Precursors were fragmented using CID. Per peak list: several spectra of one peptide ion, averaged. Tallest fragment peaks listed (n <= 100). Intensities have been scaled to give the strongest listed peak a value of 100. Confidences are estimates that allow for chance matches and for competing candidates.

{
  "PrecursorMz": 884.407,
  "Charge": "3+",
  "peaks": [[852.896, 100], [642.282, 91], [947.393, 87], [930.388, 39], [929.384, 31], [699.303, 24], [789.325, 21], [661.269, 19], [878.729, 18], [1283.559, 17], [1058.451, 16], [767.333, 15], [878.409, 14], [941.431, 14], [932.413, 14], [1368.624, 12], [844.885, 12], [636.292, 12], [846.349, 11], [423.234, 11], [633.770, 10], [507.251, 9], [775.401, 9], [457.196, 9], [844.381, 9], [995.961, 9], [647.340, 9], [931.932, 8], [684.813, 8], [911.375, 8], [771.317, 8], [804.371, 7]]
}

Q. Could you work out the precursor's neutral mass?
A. 2650.199 Da, from (m/z − 1.00728) × 3.

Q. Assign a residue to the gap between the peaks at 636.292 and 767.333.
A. The match is methionine (M): gap 131.041, residue mass 131.040.

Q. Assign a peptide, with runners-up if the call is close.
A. SAQSTGEQGTPPLNPQQYMETMQK
Probability: 0.99
Not ruled out: none found

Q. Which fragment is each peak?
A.
* 457.20 = b5-H2O
* 507.25 = y4
* 633.77 = y10-NH3²⁺
* 636.29 = y5
* 642.28 = y10²⁺
* 647.34 = internal PPLNPQ
* 661.27 = b7
* 699.30 = y11²⁺
* 767.33 = y6
* 771.32 = b8-H2O
* 789.33 = b8
* 804.37 = y13²⁺
* 844.38 = y14-NH3²⁺
* 844.89 = y14-NH3²⁺ isotope
* 846.35 = b9
* 852.90 = y14²⁺
* 929.38 = b10-H2O
* 930.39 = y7
* 931.93 = y16²⁺
* 947.39 = b10
* 995.96 = y17²⁺
* 1058.45 = y8
* 1283.56 = y10
* 1368.62 = b14

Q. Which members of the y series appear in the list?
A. y4, y5, y6, y7, y8, y10, y11, y13, y14, y16 and y17.

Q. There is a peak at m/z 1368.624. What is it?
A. m/z 1368.624 is b14: the first 14 residues (SAQSTGEQGTPPLN), charge 1+.